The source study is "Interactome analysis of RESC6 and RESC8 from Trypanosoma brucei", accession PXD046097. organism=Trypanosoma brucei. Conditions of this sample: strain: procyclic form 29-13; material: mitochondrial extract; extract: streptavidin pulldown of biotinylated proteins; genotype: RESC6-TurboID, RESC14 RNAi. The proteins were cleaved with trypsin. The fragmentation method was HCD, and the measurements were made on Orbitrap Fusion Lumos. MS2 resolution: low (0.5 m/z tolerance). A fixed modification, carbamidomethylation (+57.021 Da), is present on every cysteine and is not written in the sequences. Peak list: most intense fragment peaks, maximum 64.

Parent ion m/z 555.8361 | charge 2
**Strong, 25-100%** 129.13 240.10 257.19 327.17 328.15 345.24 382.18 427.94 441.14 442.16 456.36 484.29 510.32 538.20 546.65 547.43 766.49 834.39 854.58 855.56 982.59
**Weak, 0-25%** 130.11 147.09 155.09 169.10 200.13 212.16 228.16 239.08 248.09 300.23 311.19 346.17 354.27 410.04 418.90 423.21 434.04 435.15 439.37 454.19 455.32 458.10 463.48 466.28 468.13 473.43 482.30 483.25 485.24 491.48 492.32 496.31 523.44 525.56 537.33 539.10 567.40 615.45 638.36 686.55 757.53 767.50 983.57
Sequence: KGAPAAAAKPTK
Probability correct: 99%
Theoretical neutral mass: 1109.6557 Da; Precursor error: +1.8 ppm; Intensity explained: 42%; Bond coverage: 11 of 11; Measured neutral mass: 1109.658 Da; Residues whose order the peaks leave open: none
Peak annotations:
ion	m/z
y(1)-H2O	129.13
y(1)	147.09
b(2)-NH3	169.10
b(3)-H2O	239.08
y(2)	248.09
b(3)	257.19
y(3)	345.24
b(4)	354.27
y(9)++	427.94
y(4)-H2O	455.32
y(10)++	463.48
y(4)	473.43
b(6)	496.31
b(7)	567.40
y(6)	615.45
b(8)	638.36
y(7)	686.55
y(8)	757.53
b(9)	766.49
b(9) isotope	767.50
y(9)	854.58
y(9) isotope	855.56
y(11)	982.59
y(11) isotope	983.57